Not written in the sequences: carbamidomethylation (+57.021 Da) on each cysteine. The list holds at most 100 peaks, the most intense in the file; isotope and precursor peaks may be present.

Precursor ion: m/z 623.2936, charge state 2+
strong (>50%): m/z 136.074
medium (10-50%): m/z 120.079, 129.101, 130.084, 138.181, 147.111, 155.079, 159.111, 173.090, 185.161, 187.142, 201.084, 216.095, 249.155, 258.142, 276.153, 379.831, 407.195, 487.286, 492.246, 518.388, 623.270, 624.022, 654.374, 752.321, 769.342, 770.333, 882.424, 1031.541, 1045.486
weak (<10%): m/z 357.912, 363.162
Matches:
- AEYINTFMEK - 0.99
Modified residues: none; Bonds covered: 6 of 9; Neutral mass: 1244.573 Da; Stretches of unproven order: A1-E2, N5-F7
Interpreted peaks: imm(F) = 120.079 | y1-H2O = 129.101 | y1-NH3 = 130.084 | imm(Y) = 136.074 | y1 = 147.111 | a2 = 173.090 | b2 = 201.084 | NT internal = 216.095 | y2-H2O = 258.142 | y2 = 276.153 | NTF internal = 363.162 | y3 = 407.195 | y6-NH3 = 752.321 | y6 = 769.342 | y7 = 882.424 | y8 = 1045.486

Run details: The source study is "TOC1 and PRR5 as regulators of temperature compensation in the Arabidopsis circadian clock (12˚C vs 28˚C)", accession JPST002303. The specimen is from Arabidopsis thaliana. The protein sample was treated with trypsin for digestion. Instrument used: Orbitrap Exploris 480. Fragmentation used: HCD.